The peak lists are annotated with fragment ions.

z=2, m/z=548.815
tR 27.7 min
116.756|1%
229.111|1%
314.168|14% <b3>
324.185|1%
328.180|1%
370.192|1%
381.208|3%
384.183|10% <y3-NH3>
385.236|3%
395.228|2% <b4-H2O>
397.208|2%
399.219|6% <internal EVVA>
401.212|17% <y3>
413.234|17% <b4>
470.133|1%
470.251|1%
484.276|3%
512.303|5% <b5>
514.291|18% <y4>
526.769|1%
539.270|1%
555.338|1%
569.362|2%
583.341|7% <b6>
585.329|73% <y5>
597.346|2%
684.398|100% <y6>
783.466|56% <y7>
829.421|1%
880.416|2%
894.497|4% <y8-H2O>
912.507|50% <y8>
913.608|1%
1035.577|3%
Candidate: ALEVVAIPER - 0.99
Modified residues: none
Formula: C49H85N13O15
Theoretical neutral mass: 1095.6288 Da
Matched intensity: 92%
Backbone bonds with an ion: 6 of 9
From protein: Glutamate dehydrogenase (PDIGIT_LOCUS11818, A0A9W4UM32)
Location: 35-44
Protein's organism: Periconia digitata
Residues whose order the peaks leave open: A1-L2, P8-R10

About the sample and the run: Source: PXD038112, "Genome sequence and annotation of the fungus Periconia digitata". Sample from Periconia digitata. Conditions of this sample: strain: Y3 (CNCM I-4278); material: mycelium. The digesting enzyme was trypsin. Tandem mass spectra were obtained on timsTOF Pro.